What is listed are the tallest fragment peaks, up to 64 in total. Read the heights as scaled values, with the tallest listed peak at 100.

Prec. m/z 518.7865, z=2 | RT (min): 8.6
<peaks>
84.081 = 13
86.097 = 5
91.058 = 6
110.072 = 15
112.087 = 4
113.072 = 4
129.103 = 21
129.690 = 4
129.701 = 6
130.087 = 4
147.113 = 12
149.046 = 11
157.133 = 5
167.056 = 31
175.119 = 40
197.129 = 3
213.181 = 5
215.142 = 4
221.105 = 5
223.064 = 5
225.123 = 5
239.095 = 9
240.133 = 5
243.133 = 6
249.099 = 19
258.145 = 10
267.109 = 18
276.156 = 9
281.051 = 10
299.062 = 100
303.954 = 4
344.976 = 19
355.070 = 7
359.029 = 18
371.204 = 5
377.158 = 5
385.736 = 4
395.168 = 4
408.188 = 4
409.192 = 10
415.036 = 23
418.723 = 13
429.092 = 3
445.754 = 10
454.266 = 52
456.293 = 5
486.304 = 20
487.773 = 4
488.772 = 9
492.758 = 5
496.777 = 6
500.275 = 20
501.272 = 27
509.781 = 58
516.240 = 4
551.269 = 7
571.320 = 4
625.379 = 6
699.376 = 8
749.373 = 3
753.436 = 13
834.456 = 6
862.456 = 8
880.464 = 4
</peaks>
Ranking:
* EHQRPTLR: 0.99
PTMs: none
Elemental formula: C43H73N17O13
Precursor mass error: +1.0 ppm
Matched intensity: 38%
Bonds covered: 6 of 7
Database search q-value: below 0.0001
Source protein: Calsequestrin-2 (Casq2, O09161)
Position in protein: 243-250
Neutral mass: 1035.558 Da
Peak labels: {"175.119": "y1", "486.304": "y4", "385.736": "y6++", "454.266": "y7++", "267.109": "b2", "395.168": "b3", "551.269": "b4", "749.373": "b6", "862.456": "b7", "625.379": "y5-NH3", "753.436": "y6-NH3", "445.754": "y7-NH3++", "249.099": "b2-H2O", "377.158": "b3-H2O", "834.456": "a7", "509.781": "p-H2O++", "86.097": "imm L/I", "110.072": "imm H", "112.087": "imm R-NH3"}

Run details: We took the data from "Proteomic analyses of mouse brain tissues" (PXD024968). The sample was taken from Mus musculus. Protease used: trypsin. Instrument = Q Exactive HF; fragmentation = HCD.